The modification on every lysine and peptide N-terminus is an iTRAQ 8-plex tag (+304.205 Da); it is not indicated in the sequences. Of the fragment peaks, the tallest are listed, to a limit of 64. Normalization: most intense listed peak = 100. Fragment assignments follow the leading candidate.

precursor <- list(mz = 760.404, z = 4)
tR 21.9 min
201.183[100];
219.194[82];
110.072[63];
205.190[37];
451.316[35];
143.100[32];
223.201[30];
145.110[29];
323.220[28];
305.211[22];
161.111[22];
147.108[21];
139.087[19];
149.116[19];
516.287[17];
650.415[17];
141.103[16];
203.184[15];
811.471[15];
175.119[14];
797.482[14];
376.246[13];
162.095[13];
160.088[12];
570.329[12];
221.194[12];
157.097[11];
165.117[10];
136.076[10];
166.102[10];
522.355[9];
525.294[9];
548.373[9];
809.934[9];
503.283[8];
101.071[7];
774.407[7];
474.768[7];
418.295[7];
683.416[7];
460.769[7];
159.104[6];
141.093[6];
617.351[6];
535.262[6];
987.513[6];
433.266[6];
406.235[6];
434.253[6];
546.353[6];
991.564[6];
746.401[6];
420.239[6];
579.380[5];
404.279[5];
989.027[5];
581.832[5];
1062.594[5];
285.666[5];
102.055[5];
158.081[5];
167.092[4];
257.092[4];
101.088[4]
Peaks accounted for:
101.071	immonium Q
102.055	immonium E
110.072	immonium H
285.666	b3++
305.211	intact tag
376.246	b1+
406.235	b5++
433.266	b2+
451.316	y1+
474.768	b6++
516.287	b7-H2O++
522.355	y2+
525.294	b7++
570.329	b3+
581.832	b8++
617.351	b9++
650.415	y4+
683.416	b4+
746.401	y12++
774.407	b12++
797.482	y5+
809.934	b13++
811.471	b5+
989.027	b16++
991.564	y7+
1062.594	y8+
What it could be:
  AGHLQHTIAEGQAMVQAGHFGAAK (90%)
Formula: C119[13C]14H212N40[15N]2O37S | Intensity explained: 33% | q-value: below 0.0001 | Neutral mass: 3037.587 Da | Stretches of unproven order: E10-Q12, M14-Q16, G18-H19, G21-A22

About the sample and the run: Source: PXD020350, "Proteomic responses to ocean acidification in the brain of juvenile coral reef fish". Material from Acanthochromis polyacanthus was analysed. Sample conditions: material: whole brain; time: juvenile, 5 weeks old; extract: protein, tryptic peptides, SCX fractionated; mixed channels: control and elevated CO2 (short-term, long-term, inter-generational) for sensitive and tolerant parental phenotypes. Protein cleavage by trypsin. Spectra from Q Exactive HF.